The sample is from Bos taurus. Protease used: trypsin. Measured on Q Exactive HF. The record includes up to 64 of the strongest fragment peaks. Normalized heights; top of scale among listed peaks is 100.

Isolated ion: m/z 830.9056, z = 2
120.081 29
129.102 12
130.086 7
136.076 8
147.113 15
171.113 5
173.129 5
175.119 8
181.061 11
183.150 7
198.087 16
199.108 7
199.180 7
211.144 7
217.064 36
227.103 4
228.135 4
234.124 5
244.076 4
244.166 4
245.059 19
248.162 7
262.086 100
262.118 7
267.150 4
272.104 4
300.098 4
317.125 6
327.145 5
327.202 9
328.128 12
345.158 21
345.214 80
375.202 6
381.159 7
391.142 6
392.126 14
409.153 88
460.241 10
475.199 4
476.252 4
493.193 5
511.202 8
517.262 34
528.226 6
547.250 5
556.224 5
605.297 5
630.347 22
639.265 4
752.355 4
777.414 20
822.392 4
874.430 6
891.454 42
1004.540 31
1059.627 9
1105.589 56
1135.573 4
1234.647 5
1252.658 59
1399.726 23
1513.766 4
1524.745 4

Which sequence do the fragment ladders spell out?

Precursor neutral mass is 1659.797 Da (m/z 830.9056, charge state 2+).

y series, read from the C-terminus, beginning at water plus a proton (19.018):
y1 147.113: +128.095 = K
y2 248.162: +101.049 = T
y3 345.214: +97.052 = P
y4 460.241: +115.027 = D
y5 517.262: +57.021 = G
y6 630.347: +113.085 = L/I
y7 777.414: +147.067 = F
y8 891.454: +114.040 = N
y9 1004.540: +113.086 = L/I
y10 1105.589: +101.049 = T
y11 1252.658: +147.069 = F
y12 1399.726: +147.068 = F
y13 1513.766: +114.040 = N
Gap between the last y ion and the whole peptide (MH+): 147.04 = M(+15.99)

b series (read from the N-terminus; start 1.007, a proton):
b2 262.086: +261.079 = a gap, perhaps C(+71.04) + S, or M(+15.99) + N
b3 409.153: +147.067 = F
b4 556.224: +147.071 = F

The peptide in the match is M[Oxidation]NFFTLNFLGDPTK, at 1659.797 Da by calculation. The steps do not tell L from I, so the letters chosen there are not shown by the ladders.

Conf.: 99%
Fragment matches:
* 262.086 = b2
* 409.153 = b3
* 345.214 = y3
* 1252.658 = y11
* 1105.589 = y10
* 891.454 = y8
* 517.262 = y5
* 1004.540 = y9
* 120.081 = Imm-F
* 1399.726 = y12
* 630.347 = y6
* 345.158 = b3-CH4SO
* 777.414 = y7
* 245.059 = b2-NH3
* 198.087 = b2-CH4SO
* 147.113 = y1
* 392.126 = b3-NH3
* 129.102 = y1-H2O
* 460.241 = y4
* 327.202 = y3-H2O
* 262.118 = internal NF
* 248.162 = y2
* 130.086 = y1-NH3
* 381.159 = a3
* 199.108 = internal PT
* 528.226 = a4
* 375.202 = internal LNF
* 874.430 = y8-NH3
* 391.142 = b3-H2O
* 171.113 = internal LG
* 1234.647 = y11-H2O
* 556.224 = b4
* 234.124 = internal NF-CO
* 1513.766 = y13
* 228.135 = internal LN
* 476.252 = internal FTLN
* 639.265 = b5-H2O
* 244.076 = b2-H2O
* 822.392 = prec-NH3²⁺